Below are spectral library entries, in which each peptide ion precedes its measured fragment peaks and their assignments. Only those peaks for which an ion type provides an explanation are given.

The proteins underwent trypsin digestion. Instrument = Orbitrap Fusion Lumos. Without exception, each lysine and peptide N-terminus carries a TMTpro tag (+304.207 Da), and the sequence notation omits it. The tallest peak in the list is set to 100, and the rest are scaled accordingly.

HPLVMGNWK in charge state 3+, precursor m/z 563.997
159.091 6 imm W
183.149 12 int PL-CO
211.144 10 int PL
221.640 7 b_1++
270.166 27 b_2++
305.214 7 intact tag
310.212 7 int PLV
326.708 47 b_3++
376.243 26 b_4++
414.278 16 a_1
442.273 100 b_1
451.320 39 y_1
470.274 5 b_6++
539.325 3 b_2
624.415 4 a_3
637.398 18 y_2
652.409 11 b_3
751.448 6 y_3
791.437 6 y_4-NH3
808.463 16 y_4
939.504 12 y_5
1038.573 4 y_6
P(correct): 99%

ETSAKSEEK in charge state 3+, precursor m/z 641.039
305.215 46 intact tag
434.258 76 b_1
451.318 43 y_1
563.343 42 b_5++
580.359 36 y_2
622.333 36 b_3
635.369 100 prec-NH3+++
671.375 32 b_7++
693.372 30 b_4
735.903 44 b_8++
796.435 42 y_4
P(correct): 99%

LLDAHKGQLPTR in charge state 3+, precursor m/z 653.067
305.215 33 intact tag
356.193 19 y_3-NH3
373.220 34 y_3
418.300 35 b_1
486.303 17 y_4
635.387 28 b_6-NH3++
646.411 88 b_3
656.394 100 y_9++
671.387 26 y_6
717.455 19 b_4
736.453 22 b_8++
770.449 21 y_11++
792.996 25 b_9++
1103.692 21 y_7
P(correct): 99%